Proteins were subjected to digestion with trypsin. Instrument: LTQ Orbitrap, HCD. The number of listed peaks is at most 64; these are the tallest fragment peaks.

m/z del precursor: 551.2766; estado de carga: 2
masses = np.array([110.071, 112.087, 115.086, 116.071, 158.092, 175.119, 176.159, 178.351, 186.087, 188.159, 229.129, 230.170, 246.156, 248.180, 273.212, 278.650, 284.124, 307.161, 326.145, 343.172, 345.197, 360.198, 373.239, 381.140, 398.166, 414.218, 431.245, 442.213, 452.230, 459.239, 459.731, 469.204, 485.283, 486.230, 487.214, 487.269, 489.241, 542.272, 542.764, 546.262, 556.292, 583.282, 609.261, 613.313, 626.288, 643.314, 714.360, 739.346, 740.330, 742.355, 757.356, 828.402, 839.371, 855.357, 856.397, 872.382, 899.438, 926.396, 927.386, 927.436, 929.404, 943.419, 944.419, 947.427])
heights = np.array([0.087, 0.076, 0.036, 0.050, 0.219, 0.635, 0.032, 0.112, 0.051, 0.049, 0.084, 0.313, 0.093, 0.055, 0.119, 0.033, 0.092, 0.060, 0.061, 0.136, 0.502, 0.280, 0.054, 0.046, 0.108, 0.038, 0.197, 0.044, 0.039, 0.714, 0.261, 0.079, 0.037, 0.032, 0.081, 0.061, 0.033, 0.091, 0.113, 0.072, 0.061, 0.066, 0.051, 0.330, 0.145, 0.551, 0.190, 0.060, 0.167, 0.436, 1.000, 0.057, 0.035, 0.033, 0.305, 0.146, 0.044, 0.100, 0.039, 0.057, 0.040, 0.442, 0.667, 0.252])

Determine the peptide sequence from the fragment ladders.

With m/z 551.2766 and charge 2+, the precursor has a neutral mass of 1100.539 Da.

y ions read from the C-terminal end; the starting point is water plus a proton (19.018):
y1 175.119: +156.101 = R
y2 246.156: +71.037 = A
y3 360.198: +114.042 = N
y4 489.241: +129.043 = E
y5 546.262: +57.021 = G
y6 643.314: +97.052 = P
y7 757.356: +114.042 = N
Going from the last y ion to the whole peptide (MH+): 344.19 = D with the terminal +229.16

b ions in order from the N-terminus, measured from a proton (1.007):
b1 345.197: +344.190 = D with the terminal +229.16
b2 459.239: +114.042 = N
b3 556.292: +97.053 = P
b4 613.313: +57.021 = G
b5 742.355: +129.042 = E
b6 856.397: +114.042 = N
b7 927.436: +71.039 = A
End of the b ladder to MH+ - H2O: 156.10 = R

It matches [+229.1629]-DNPGENAR, which is 1100.541 Da by calculation.

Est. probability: 99%
Peak labels: {"112.09": "immonium R-NH3", "158.09": "y1-NH3", "175.12": "y1", "186.09": "int. NA", "229.13": "y2-NH3", "230.17": "whole tag", "246.16": "y2", "284.12": "int. PGE", "343.17": "y3-NH3", "345.20": "b1", "360.20": "y3", "398.17": "int. NPGE", "431.25": "a2", "442.21": "b2-NH3", "459.24": "b2", "469.20": "int. PGENA", "489.24": "y4", "542.27": "p-H2O++", "542.76": "p-NH3++", "546.26": "y5", "556.29": "b3", "613.31": "b4", "626.29": "y6-NH3", "643.31": "y6", "714.36": "a5", "739.35": "y7-H2O", "740.33": "y7-NH3", "742.36": "b5", "757.36": "y7", "828.40": "a6", "839.37": "b6-NH3", "856.40": "b6", "899.44": "a7", "927.44": "b7"}